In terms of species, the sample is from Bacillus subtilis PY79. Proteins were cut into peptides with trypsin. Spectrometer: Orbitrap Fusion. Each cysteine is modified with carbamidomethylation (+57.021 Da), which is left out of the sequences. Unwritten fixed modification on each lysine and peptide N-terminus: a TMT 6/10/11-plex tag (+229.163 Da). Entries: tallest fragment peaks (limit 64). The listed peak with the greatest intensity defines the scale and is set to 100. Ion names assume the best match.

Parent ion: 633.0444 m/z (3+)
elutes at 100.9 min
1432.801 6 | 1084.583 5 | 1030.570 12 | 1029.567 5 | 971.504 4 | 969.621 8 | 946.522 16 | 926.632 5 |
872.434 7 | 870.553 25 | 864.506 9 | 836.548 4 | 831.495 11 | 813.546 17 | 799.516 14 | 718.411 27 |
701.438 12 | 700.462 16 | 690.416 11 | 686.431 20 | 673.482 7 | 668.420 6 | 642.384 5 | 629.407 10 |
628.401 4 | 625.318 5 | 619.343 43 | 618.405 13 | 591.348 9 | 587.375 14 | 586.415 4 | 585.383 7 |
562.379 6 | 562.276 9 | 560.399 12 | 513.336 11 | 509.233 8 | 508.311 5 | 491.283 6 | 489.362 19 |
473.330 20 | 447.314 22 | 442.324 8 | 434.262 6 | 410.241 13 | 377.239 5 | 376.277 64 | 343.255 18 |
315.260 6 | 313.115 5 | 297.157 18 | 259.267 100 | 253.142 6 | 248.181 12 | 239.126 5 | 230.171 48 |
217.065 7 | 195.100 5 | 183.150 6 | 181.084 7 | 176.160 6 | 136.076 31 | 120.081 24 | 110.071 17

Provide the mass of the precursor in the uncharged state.
By the relation M = (m/z − 1.00728) × 3, M is 1896.111 Da.

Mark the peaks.
- y1, 376.277
- y2, 489.362
- y3, 618.405
- b1, 343.255
- b3, 585.383
- b4, 686.431
- b5, 799.516
- b6, 870.553
- b7, 969.621
- y4-CH4SO, 701.438
- y5-CH4SO, 864.506
- b4-H2O, 668.420
- a1, 315.260
- imm Y, 136.076
- intact tag, 230.171

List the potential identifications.
  LLETIAVYM[Oxidation]ELK [99%]

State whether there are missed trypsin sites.
No, none.

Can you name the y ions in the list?
y1, y2 and y3.